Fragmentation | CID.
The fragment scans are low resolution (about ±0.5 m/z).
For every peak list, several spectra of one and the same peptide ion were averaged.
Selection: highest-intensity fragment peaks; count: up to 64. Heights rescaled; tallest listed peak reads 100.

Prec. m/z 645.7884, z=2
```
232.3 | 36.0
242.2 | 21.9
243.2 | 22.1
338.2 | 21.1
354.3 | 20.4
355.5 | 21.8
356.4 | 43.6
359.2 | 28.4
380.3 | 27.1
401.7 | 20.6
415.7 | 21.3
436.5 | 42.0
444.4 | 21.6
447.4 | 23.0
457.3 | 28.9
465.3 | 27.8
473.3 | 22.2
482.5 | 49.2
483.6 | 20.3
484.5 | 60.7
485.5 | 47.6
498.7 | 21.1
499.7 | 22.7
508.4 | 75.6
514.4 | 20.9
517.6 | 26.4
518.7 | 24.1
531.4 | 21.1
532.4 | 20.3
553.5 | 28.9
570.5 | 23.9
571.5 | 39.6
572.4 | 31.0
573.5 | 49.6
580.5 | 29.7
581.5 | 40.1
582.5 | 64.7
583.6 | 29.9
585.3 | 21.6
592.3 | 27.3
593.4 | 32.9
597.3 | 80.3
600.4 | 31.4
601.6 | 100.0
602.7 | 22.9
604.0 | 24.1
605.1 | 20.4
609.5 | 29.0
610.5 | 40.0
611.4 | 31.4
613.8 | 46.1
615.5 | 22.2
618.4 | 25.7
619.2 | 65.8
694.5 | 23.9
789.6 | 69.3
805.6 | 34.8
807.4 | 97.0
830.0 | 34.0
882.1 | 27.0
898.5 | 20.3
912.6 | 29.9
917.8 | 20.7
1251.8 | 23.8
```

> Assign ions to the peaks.
807.4 (y8) | 508.4 (y5) | 484.5 (b4) | 356.4 (b3) | 571.5 (b5) | 912.6 (b8) | 243.2 (b2)

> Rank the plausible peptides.
EILQSPDESADS - confident, 98%

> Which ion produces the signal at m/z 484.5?
Ion: b4. m/z: 484.5. Corresponds to the first 4 residues (EILQ), charge 1+.

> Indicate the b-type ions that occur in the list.
b2, b3, b4, b5 and b8.

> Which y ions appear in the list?
y5 and y8.